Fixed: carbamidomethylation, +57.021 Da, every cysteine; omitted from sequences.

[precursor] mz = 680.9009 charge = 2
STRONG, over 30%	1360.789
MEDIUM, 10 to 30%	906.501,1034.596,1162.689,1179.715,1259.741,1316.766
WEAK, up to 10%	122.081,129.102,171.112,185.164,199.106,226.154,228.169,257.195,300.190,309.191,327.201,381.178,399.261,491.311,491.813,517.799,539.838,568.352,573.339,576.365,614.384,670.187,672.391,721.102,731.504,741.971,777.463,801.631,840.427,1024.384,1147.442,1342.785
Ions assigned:
| m/z | ion |
|---|---|
| 777.463 | y(6) |
| 906.501 | y(7) +E |
| 1034.596 | y(8) +K |
| 517.799 | y(8)^2+ |
| 1162.689 | y(9) +K |
| 1259.741 | y(10) +P |
| 199.106 | b(2) +TP |
| 327.201 | b(3) +K |
| 1179.715 | b(10) |
| 573.339 | y(9)-NH3^2+ |
| 309.191 | b(3)-H2O |
| 171.112 | a(2) |
| 672.391 | p-NH3^2+ |
| 1360.789 | p |
Proposed peptides: {"TPKKEINRVLY": "near certain, 99%"}
Modifications: none
Theoretical neutral mass: 1359.7874 Da
Matched intensity: 72%
Bonds covered: 6 of 10
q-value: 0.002
Protein match: Double-stranded RNA-specific adenosine deaminase (ADAR, P55265)
Residues the ladder does not order: I6-L10

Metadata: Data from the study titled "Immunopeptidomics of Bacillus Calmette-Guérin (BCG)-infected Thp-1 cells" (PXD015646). There was no protease digestion in this experiment. Measurements were performed with Orbitrap Fusion Lumos as the instrument.